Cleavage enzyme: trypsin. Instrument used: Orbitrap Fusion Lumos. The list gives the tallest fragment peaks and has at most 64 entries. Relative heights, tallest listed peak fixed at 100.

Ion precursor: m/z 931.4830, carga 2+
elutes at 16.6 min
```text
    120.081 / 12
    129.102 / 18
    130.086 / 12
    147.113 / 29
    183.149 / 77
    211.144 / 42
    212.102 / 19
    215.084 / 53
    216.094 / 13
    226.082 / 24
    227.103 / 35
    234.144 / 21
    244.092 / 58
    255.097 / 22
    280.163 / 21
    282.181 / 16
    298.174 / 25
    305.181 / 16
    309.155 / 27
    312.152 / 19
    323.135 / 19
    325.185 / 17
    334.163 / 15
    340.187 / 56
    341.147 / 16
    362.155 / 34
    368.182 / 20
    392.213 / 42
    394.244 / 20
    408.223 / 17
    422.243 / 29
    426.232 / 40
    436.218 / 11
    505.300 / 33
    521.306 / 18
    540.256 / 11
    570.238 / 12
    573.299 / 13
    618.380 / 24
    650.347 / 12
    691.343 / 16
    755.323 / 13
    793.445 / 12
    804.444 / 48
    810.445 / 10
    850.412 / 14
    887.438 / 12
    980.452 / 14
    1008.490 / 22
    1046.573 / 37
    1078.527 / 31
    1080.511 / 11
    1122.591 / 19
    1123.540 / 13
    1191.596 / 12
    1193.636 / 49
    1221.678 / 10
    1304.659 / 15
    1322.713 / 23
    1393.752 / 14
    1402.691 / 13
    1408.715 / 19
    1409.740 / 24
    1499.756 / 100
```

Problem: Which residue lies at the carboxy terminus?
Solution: Lysine, symbol K.

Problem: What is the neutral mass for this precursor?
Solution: From (m/z − 1.00728) × 2 we get 1860.951 Da.

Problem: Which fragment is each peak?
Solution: y1 = 147.113; y2 = 234.144; y3 = 305.181; y4 = 392.213; y5 = 505.300; y6 = 618.380; y8 = 804.444; y10 = 1046.573; y11 = 1193.636; b2 = 244.092; b3 = 341.147; y1-H2O = 129.102; y1-NH3 = 130.086; b2-H2O = 226.082; b3-H2O = 323.135; b4-H2O = 436.218; internal PLS-H2O = 280.163; internal PLS = 298.174; internal NPL = 325.185; internal PLSQ = 426.232; internal PLSQF = 573.299; imm F = 120.081

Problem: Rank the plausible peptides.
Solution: ENPLSQFLEGEILSASK [near certain]

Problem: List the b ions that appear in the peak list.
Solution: b2 and b3.

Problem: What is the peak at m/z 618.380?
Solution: The peak at m/z 618.380 is y6: the last 6 residues (ILSASK), charge 1+.